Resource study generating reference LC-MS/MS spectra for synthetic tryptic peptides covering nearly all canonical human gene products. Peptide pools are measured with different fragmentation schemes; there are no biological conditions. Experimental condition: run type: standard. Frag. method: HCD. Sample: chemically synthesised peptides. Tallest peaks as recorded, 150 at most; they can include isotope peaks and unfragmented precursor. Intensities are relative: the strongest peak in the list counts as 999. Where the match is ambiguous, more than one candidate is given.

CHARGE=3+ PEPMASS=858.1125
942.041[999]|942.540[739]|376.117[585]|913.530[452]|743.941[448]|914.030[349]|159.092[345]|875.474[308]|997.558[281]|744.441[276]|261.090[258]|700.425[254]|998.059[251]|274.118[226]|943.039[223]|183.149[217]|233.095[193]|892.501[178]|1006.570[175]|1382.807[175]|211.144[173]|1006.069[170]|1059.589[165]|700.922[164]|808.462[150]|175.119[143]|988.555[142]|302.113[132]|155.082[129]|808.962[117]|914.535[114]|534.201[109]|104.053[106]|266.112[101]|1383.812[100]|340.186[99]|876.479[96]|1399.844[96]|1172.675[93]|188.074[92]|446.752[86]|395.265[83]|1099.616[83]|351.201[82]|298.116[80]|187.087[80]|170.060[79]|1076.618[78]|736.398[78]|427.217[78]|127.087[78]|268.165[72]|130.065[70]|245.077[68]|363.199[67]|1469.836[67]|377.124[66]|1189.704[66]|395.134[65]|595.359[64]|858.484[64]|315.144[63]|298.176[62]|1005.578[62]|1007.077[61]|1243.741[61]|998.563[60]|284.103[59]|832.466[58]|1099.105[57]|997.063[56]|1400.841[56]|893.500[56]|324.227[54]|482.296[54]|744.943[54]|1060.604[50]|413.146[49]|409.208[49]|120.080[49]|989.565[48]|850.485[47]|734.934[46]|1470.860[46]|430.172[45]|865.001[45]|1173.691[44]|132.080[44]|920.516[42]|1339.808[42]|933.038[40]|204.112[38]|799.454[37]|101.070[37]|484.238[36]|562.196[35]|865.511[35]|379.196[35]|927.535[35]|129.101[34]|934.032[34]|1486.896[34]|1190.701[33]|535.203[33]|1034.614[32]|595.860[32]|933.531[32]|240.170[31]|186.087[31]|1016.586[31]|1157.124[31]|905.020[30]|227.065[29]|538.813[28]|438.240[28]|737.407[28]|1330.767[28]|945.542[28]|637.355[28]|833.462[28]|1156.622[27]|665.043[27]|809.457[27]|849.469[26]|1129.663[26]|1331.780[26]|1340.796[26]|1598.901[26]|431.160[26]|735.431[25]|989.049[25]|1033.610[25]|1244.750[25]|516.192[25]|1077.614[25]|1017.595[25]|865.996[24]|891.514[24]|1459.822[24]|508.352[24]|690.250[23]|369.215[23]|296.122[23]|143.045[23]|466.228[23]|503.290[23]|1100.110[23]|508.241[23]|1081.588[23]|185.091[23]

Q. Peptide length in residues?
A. 22 residues long.

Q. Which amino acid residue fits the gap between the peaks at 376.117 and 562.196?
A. Difference 186.079, in line with tryptophan (W) (residue mass 186.079).

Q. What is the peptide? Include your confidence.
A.
  MEDWQGPLESPILALPLYRSTR [99%]

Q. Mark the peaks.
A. 175.119 y1 +R | 363.199 y3 +ST | 892.501 y7 | 446.752 y7++ | 1005.578 y8 +L | 503.290 y8++ | 1076.618 y9 +A | 538.813 y9++ | 1189.704 y10 +L | 595.359 y10++ | 1399.844 y12 +PI | 700.425 y12++ | 743.941 y13++ +S | 808.462 y14++ +E | 865.001 y15++ +L | 913.530 y16++ +P | 942.041 y17++ +G | 1006.069 y18++ +Q | 1099.105 y19++ +W | 1156.622 y20++ +D | 261.090 b2 +ME | 376.117 b3 +D | 562.196 b4 +W | 690.250 b5 +Q | 875.474 y7-NH3 | 438.240 y7-NH3++ | 988.555 y8-NH3 | 1059.589 y9-NH3 | 1172.675 y10-NH3 | 1382.807 y12-NH3 | 1469.836 y13-NH3 | 734.934 y13-H2O++ | 1598.901 y14-NH3 | 799.454 y14-H2O++ | 905.020 y16-NH3++ | 933.038 y17-H2O++ | 997.063 y18-H2O++ | 997.558 y18-NH3++ | 233.095 a2 | 534.201 a4 | 127.087 GP-CO internal | 155.082 GP internal | 183.149 PL-CO internal | 185.091 SP internal | 186.087 QG internal | 211.144 PL internal | 227.065 ED-H2O internal | 245.077 ED internal | 268.165 GPL internal | 274.118 DW-CO internal | 298.176 SPI internal | 302.113 DW internal | 315.144 WQ internal | 324.227 PIL internal | 340.186 PLE internal | 395.265 PILA internal | 427.217 PLES internal | 430.172 DWQ internal | 508.352 PILAL internal | 637.355 PLESPI internal | 101.070 immonium Q | 104.053 immonium M | 159.092 immonium W | 377.124 b3 13C | 535.203 a4 13C | 595.860 y10++ 13C | 700.922 y12++ 13C | 735.431 y13-H2O++ 13C | 744.441 y13++ 13C | 744.943 y13++ 13C2 | 808.962 y14++ 13C | 809.457 y14++ 13C2 | 865.511 y15++ 13C | 876.479 y7-NH3 13C | 893.500 y7 13C | 914.030 y16++ 13C | 914.535 y16++ 13C2 | 942.540 y17++ 13C | 943.039 y17++ 13C2 | 989.565 y8-NH3 13C | 998.059 y18-NH3++ 13C | 998.563 y18-NH3++ 13C2 | 1006.570 y18++ 13C | 1007.077 y18++ 13C2 | 1077.614 y9 13C | 1099.616 y19++ 13C | 1100.110 y19++ 13C2 | 1157.124 y20++ 13C | 1190.701 y10 13C | 1383.812 y12-NH3 13C | 1400.841 y12 13C